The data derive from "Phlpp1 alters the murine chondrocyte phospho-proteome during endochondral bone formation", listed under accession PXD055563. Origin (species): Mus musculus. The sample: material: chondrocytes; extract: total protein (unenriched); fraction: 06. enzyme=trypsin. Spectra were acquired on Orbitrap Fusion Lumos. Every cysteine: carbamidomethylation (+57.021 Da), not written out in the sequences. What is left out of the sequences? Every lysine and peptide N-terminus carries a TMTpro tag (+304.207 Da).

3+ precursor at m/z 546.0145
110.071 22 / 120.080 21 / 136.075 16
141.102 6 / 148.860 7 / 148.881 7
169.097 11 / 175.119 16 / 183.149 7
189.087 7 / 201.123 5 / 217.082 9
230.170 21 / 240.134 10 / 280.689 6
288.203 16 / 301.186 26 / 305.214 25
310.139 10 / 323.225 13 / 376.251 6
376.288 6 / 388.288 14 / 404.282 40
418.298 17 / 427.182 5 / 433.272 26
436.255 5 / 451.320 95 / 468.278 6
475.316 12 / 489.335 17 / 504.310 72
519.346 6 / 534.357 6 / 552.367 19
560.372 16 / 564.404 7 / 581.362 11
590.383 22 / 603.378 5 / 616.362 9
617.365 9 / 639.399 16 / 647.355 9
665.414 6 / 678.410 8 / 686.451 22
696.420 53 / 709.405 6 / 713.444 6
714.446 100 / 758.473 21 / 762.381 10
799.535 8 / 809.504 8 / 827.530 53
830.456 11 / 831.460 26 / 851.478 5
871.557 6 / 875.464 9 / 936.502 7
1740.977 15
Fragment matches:
y1 +K: 451.320
y2 +T: 552.367
y3 +S: 639.399
y4 +G: 696.420
y5 +I: 809.504
b1 +Q: 433.272
b2 +A: 504.310
b4 +PL: 714.446
b5 +L: 827.530
y2-H2O: 534.357
y4-H2O: 678.410
a4: 686.451
a5: 799.535
int AP-CO: 141.102
int AP: 169.097
int ST: 189.087
int PLLIGS: 581.362
intact tag: 305.214
Top candidate: QAPLLIGSTK (0.99)
PTMs: only the fixed ones | Elemental formula: C62[13C]14H132N14[15N]4O20 | Precursor mass error: +0.0 ppm | Matched intensity: 50% | Bonds covered: 8 of 9 | Protein match: Fatty acid synthase (Fasn, P19096) | Location: 317-326 | Measured neutral mass: 1635.022 Da | Order not fixed by the main ion series: P3-L4